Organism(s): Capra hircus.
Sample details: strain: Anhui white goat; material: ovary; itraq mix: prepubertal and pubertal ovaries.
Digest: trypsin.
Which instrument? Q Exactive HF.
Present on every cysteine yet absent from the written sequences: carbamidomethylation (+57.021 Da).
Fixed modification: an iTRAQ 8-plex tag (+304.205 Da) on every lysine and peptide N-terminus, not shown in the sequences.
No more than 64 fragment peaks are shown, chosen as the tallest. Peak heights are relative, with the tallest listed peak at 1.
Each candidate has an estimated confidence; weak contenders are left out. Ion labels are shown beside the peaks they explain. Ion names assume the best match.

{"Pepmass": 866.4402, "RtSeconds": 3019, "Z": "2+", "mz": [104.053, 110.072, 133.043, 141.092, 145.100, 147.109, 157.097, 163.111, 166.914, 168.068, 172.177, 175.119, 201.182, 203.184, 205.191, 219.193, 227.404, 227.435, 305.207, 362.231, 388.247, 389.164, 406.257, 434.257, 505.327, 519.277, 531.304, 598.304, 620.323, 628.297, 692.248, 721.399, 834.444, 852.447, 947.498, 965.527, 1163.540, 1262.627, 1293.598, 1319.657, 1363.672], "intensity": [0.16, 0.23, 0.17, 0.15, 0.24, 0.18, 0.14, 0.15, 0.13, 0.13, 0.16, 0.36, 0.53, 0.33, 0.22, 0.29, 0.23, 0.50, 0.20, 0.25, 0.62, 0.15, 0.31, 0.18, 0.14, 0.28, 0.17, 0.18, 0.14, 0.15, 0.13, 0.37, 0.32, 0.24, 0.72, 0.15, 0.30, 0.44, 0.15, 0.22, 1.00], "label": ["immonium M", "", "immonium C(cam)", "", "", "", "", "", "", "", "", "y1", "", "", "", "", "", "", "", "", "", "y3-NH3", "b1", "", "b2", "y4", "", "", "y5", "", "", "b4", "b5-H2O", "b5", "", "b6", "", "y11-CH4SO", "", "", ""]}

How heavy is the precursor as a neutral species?
With 1.00728 as the proton mass, (m/z − 1.00728) × 2 = 1730.866 Da.

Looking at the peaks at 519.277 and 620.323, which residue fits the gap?
A difference of 101.046 is observed; it matches threonine (T), residue mass 101.048.

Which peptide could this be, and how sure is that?
1. TVTDMLM(+15.99)TICAR - 99%

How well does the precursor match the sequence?
A theoretical m/z of 866.4409 puts the error at -0.8 ppm.

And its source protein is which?
Talin 1 (TLN1, A0A452DTD0), residues 107 to 118; it is shared, with other genes numbering 1.

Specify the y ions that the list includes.
y1, y4 and y5.